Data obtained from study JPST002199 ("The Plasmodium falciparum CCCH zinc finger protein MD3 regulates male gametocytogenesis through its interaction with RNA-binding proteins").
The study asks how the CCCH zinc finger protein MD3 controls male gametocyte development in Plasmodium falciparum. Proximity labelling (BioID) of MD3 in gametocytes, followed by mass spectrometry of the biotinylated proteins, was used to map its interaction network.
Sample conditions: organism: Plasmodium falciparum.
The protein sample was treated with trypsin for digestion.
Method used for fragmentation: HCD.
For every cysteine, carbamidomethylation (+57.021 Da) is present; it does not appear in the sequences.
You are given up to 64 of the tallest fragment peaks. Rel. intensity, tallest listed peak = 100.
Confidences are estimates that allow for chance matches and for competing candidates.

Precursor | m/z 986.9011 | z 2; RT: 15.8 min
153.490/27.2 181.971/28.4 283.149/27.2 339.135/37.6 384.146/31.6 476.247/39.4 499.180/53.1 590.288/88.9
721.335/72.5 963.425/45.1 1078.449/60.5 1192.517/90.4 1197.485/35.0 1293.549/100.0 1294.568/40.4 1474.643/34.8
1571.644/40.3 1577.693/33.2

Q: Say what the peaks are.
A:
384.146: b(4)-H2O
476.247: y(4)
499.180: b(5)-H2O
590.288: y(5)
721.335: y(6)
963.425: y(8)
1078.449: y(9)
1192.517: y(10)
1293.549: y(11)
1571.644: y(13)

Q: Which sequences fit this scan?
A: ESANDYTNDNQMNNNTK [near certain, 99%]

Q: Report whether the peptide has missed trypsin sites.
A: No.

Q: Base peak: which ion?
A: That peak, m/z 1293.549, is y(11): the last 11 residues (TNDNQMNNNTK), charge 1+.

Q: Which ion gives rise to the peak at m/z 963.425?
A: m/z 963.425 represents y(8), namely the last 8 residues (NQMNNNTK), charge 1+.

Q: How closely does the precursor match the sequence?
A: The deviation from the calculated m/z of 986.9005 is +0.6 ppm.